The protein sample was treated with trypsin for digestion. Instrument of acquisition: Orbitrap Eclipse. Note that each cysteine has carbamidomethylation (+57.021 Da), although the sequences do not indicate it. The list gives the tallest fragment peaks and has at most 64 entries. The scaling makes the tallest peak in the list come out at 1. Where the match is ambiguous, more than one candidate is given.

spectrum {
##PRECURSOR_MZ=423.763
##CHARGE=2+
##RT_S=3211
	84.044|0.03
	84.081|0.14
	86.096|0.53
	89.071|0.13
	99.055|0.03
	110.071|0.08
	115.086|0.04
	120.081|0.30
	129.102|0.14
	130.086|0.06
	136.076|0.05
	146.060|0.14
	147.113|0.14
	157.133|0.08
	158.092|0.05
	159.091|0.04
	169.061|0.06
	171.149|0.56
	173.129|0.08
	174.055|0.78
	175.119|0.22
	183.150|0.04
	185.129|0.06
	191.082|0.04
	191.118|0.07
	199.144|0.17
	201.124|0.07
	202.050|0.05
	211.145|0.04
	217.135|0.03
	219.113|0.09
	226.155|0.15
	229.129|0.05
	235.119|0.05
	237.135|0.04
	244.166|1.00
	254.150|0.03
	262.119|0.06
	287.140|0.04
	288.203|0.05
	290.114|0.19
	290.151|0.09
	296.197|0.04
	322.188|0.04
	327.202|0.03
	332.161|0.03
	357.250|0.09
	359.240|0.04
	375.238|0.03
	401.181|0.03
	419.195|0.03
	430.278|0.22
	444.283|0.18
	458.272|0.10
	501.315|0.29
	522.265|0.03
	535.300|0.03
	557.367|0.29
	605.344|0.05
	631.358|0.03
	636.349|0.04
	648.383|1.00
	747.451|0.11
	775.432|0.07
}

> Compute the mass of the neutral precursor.
845.511 Da, where the mass equals 2 times (m/z − 1.00728).

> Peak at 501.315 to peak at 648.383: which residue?
The residue matching the gap of 147.068 is phenylalanine (F), residue mass 147.068.

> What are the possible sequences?
VVFAALAR
Chance of being right: 0.99
Runners-up: none close

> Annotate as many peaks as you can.
648.383 [y6+]; 171.149 [a2+]; 86.096 [L/I immonium]; 120.081 [F immonium]; 501.315 [y5+]; 175.119 [y1+]; 430.278 [y4+]; 199.144 [b2+]; 747.451 [y7+]; 290.151 [internal FAA]; 219.113 [internal FA]; 157.133 [internal AL-CO]; 191.118 [internal FA-CO]; 185.129 [internal AL]; 229.129 [y2-NH3+]; 158.092 [y1-NH3+]; 359.240 [y3+]; 631.358 [y6-NH3+]; 327.202 [internal AALA]

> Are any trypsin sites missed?
No missed sites.

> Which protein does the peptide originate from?
Ribosome biogenesis protein, putative (TGME49_265110, S8EWC2), residues 108 to 115.

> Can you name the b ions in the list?
b2.